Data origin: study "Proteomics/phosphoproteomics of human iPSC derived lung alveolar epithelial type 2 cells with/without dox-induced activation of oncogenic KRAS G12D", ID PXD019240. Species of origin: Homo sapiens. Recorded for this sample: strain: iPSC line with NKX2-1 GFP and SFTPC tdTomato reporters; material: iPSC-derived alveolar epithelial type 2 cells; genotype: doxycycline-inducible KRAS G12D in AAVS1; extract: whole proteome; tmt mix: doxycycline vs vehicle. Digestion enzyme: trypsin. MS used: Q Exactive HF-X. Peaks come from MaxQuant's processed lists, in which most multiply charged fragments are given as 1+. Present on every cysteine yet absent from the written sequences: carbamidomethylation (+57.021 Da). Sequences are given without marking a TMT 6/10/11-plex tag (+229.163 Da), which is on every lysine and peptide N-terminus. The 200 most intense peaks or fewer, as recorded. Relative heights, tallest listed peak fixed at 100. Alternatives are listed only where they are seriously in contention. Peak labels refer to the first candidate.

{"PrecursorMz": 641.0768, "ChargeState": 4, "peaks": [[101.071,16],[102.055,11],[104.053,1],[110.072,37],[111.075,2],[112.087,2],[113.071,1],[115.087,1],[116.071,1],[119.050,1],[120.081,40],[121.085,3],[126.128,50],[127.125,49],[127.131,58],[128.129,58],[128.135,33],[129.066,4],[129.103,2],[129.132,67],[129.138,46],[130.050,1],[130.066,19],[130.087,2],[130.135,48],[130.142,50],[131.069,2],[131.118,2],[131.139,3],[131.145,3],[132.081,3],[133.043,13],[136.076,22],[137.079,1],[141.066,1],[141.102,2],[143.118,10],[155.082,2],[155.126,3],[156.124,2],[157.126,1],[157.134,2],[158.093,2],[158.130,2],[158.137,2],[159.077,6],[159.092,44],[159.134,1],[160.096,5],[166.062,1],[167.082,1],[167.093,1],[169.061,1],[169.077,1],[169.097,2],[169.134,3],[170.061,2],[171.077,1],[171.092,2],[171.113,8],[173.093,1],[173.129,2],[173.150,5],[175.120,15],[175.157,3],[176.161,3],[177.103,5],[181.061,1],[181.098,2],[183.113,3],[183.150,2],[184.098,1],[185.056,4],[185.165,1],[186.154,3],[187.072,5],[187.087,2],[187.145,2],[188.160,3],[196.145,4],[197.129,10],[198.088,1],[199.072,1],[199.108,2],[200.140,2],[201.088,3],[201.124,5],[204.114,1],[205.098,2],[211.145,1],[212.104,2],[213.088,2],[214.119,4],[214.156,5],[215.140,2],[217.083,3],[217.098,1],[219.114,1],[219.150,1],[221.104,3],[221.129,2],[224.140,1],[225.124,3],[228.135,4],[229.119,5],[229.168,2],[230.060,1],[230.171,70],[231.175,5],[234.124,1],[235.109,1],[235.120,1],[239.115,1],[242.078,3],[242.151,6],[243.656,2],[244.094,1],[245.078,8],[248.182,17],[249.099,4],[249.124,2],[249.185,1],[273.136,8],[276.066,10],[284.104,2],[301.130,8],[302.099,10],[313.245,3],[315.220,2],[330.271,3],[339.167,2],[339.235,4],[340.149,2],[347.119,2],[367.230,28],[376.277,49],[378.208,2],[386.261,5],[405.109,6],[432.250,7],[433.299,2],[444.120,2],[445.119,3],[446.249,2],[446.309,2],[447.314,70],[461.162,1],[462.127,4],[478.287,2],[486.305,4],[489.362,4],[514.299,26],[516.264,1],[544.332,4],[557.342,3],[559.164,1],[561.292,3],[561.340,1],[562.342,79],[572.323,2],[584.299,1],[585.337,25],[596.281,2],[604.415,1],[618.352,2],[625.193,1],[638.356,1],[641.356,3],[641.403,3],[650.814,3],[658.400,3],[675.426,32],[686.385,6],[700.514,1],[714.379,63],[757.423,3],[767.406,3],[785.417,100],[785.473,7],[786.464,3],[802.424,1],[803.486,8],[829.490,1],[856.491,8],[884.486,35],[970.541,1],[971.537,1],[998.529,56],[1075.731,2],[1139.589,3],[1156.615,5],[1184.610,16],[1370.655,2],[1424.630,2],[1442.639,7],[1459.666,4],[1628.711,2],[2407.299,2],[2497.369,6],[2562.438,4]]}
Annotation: {"376.277": "y1", "447.314": "y2", "562.342": "y3", "675.426": "y4", "803.486": "y5", "367.230": "b1", "514.299": "b2", "585.337": "b3", "714.379": "b4", "785.417": "b5", "884.486": "b6", "998.529": "b7", "1184.610": "b8", "1459.666": "b10", "544.332": "y3-H2O", "658.400": "y4-NH3", "785.473": "y5-H2O", "786.464": "y5-NH3", "767.406": "b5-H2O", "584.299": "b8-NH3++", "1442.639": "b10-NH3", "1628.711": "b12-NH3", "339.235": "a1", "486.305": "a2", "557.342": "a3", "686.385": "a4", "757.423": "a5", "856.491": "a6", "970.541": "a7", "1156.615": "a8", "143.118": "AV-CO internal", "159.077": "EG-CO internal", "169.061": "EG-H2O internal", "171.113": "AV internal", "173.093": "AE-CO internal", "187.072": "EG internal", "201.088": "AE internal", "201.124": "ID-CO internal", "214.119": "VN internal", "214.156": "LQ-CO internal", "217.083": "DE-CO internal", "219.114": "FA internal", "229.119": "ID internal", "242.151": "LQ internal", "245.078": "DE internal", "273.136": "NW-CO internal", "276.066": "CD internal", "301.130": "NW internal", "302.099": "DEG internal", "347.119": "WC internal", "405.109": "CDE internal", "461.162": "NWC internal", "101.071": "immonium Q", "102.055": "immonium E", "110.072": "immonium H", "120.081": "immonium F", "133.043": "immonium C(cam)", "159.092": "immonium W", "230.171": "whole tag", "126.128": "reporter", "127.125": "reporter", "127.131": "reporter", "128.129": "reporter", "128.135": "reporter", "129.132": "reporter", "129.138": "reporter", "130.135": "reporter", "130.142": "reporter", "131.139": "reporter", "131.145": "reporter", "111.075": "immonium H 13C", "121.085": "immonium F 13C", "160.096": "immonium W 13C", "231.175": "whole tag 13C"}
Proposed peptide: HFAEAVNWCDEGLQIDAK
Match confidence: very high, 99%
Modified residues: only the fixed ones
Bond coverage: 14 of 17
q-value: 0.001
From protein: Tetratricopeptide repeat protein 4 (TTC4, O95801)
Location: 166-183
Order not shown by the fragments: C9-D10, E11-L13